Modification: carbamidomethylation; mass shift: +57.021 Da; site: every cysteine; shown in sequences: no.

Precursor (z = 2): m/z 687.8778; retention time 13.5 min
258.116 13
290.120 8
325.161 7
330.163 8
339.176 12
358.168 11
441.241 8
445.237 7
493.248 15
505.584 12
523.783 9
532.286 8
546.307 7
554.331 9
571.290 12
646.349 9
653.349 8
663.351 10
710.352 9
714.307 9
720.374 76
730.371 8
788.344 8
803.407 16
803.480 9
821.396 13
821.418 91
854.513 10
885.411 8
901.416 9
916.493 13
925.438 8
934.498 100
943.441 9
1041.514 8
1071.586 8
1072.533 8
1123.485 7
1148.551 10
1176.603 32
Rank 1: VVNQLTGGLSGMAK (0.90)
Modifications: none
Formula: C58H103N17O19S
Monoisotopic mass: 1373.7337 Da
Precursor error: +5.4 ppm
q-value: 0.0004
Observed mass: 1373.741 Da
Order not fixed by the main ion series: N3-Q4, G8-L9, S10-K14
Fragment matches: 493.248 -> y5, 663.351 -> y7, 720.374 -> y8, 821.418 -> y9, 934.498 -> y10, 1176.603 -> y12, 441.241 -> b4, 554.331 -> b5, 803.407 -> y9-H2O, 916.493 -> y10-H2O

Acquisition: Experimental condition: organism: Vibrio parahaemolyticus; strain: RIMD2210633. The digesting enzyme was trypsin.